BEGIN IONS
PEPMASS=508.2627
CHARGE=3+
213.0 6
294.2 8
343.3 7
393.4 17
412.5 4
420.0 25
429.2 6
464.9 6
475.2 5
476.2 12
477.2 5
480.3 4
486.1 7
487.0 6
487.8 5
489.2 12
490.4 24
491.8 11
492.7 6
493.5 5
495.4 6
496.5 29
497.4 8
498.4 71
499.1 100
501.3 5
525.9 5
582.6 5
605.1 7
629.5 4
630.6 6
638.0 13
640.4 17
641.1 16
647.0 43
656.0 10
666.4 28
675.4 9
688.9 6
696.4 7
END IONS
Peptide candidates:
- LVELTETANNQYK: 90%
Calculated mass: 1521.7675 Da
Error: -0.8 ppm
Backbone bonds with an ion: 4 of 12
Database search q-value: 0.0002
Measured neutral mass: 1521.766 Da
Peak labels: y5 (666.4), y11(2+) (656.0), b6(2+) (343.3), b8(2+) (429.2), b12(2+) (688.9), y11-H2O(2+) (647.0)

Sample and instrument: Species listed for the study: Bathymodiolus thermophilus and Bathymodiolus azoricus. Sample conditions: material: gill tissue. Cleavage enzyme: trypsin. Low-resolution MS/MS; allow 0.5 m/z on fragment masses.